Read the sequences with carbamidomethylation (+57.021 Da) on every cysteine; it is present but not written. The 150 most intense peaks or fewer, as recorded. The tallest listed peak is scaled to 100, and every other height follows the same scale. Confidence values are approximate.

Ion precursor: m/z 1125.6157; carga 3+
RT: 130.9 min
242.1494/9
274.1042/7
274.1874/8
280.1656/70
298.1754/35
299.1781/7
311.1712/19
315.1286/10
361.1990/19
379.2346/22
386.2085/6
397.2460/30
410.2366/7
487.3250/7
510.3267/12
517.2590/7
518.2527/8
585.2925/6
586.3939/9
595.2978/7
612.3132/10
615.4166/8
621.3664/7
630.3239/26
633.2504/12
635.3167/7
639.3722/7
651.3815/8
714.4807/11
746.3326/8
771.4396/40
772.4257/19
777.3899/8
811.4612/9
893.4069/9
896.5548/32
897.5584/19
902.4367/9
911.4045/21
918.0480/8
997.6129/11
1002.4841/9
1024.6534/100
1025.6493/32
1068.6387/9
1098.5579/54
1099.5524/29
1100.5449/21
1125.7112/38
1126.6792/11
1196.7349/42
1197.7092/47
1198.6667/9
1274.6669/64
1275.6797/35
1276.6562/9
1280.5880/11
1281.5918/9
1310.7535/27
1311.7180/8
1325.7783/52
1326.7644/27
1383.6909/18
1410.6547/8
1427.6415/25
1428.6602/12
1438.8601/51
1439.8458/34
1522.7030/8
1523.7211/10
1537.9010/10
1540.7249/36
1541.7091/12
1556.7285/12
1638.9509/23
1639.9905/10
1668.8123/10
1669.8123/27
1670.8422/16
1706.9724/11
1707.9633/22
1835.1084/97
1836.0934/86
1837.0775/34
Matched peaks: -
Call: no reliable match
Precursor neutral mass: 3373.825 Da

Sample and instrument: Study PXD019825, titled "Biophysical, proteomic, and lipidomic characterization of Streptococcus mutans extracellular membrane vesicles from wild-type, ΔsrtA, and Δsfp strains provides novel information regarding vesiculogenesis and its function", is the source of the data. Derived from Streptococcus mutans serotype C. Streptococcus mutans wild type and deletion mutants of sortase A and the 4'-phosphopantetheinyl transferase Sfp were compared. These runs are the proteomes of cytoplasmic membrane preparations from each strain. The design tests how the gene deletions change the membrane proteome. Sample conditions: material: cytoplasmic membrane; medium: Terleckyj defined medium; genotype: srtA deletion. Enzyme used for proteolysis: trypsin. Data acquired on Q Exactive HF.